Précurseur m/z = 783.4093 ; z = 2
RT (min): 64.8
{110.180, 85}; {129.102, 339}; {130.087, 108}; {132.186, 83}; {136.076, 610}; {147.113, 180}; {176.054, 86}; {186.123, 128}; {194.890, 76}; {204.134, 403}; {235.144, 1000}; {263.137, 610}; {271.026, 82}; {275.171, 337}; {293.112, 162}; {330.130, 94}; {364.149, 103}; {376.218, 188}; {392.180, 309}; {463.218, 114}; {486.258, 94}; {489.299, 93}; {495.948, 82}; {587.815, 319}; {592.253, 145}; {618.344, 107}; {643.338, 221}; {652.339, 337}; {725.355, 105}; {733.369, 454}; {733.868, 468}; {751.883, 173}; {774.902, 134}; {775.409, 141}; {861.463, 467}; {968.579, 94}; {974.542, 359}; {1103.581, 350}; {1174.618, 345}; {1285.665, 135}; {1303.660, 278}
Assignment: VYEAEIKDELTAGK (99%)
Formula: C69H112N16O25 | Calculated monoisotopic mass: 1564.7985 Da | Species: Bacillus atrophaeus | Measured neutral mass: 1564.804 Da | Stretches of unproven order: none
Labelled peaks: 147.11 y1 | 204.13 y2 | 275.17 y3 | 376.22 y4 | 489.30 y5 | 618.34 y6 | 733.37 y7 | 861.46 y8 | 974.54 y9 | 1103.58 y10 | 1174.62 y11 | 587.82 y11++ | 1303.66 y12 | 652.34 y12++ | 733.87 y13++ | 263.14 b2 | 392.18 b3 | 463.22 b4 | 592.25 b5 | 129.10 y1-H2O | 130.09 y1-NH3 | 186.12 y2-H2O | 1285.67 y12-H2O | 643.34 y12-H2O++ | 725.36 y13-NH3++ | 235.14 a2 | 774.90 prec-NH3++ | 293.11 YE internal | 330.13 EAE internal | 364.15 YEA internal | 136.08 imm. Y | 775.41 prec-NH3++ isotope

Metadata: The biological material was derived from Bacillus atrophaeus ATCC 9372. Sample details: strain: ATCC 9372; material: spores; extract: SDS-PAGE single band, trypsin digest. The digesting enzyme was trypsin. MS used: Q Exactive HF.